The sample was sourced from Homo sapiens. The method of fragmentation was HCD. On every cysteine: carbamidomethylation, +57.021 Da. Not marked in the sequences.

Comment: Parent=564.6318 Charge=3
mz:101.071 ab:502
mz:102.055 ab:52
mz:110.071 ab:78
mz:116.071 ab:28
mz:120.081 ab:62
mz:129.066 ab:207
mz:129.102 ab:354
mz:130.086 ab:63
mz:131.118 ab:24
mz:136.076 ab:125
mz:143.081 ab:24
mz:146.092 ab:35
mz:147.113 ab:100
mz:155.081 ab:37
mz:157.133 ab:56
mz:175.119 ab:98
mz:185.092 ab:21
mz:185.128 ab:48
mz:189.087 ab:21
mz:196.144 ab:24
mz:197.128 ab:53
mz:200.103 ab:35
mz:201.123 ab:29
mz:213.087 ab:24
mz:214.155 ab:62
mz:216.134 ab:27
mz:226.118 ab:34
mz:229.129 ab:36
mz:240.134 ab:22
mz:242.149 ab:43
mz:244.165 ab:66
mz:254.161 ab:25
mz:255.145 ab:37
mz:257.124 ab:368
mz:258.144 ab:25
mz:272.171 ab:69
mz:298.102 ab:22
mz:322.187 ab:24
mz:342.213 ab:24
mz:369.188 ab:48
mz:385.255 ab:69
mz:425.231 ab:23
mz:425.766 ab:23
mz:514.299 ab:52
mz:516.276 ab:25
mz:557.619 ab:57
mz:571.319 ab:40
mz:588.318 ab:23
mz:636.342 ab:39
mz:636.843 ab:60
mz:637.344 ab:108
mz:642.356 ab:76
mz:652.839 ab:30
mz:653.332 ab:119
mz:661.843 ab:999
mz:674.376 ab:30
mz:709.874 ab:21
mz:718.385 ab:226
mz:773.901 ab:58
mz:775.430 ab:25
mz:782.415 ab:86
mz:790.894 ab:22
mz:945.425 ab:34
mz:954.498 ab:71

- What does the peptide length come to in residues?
  It contains 15 residues.

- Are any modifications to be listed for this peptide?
  No, none.

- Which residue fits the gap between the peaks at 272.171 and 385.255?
  Gap of 113.084 observed, consistent with residue mass 113.084 for leucine or isoleucine (L/I).

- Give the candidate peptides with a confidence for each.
  GAQIPRDPSQQELPR 99%

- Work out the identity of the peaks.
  {"175.119": "y1", "272.171": "y2", "385.255": "y3", "514.299": "y4", "642.356": "y5", "954.498": "y8", "661.843": "y11 2+", "718.385": "y12 2+", "782.415": "y13 2+", "129.066": "b2", "257.124": "b3", "254.161": "y2-H2O", "255.145": "y2-NH3", "652.839": "y11-H2O 2+", "653.332": "y11-NH3 2+", "709.874": "y12-NH3 2+", "773.901": "y13-NH3 2+", "101.071": "a2", "229.129": "a3", "185.092": "int PS", "200.103": "int AQ", "213.087": "int DP", "214.155": "int QI-CO", "242.149": "int QI", "369.188": "int PRD", "102.055": "immonium E"}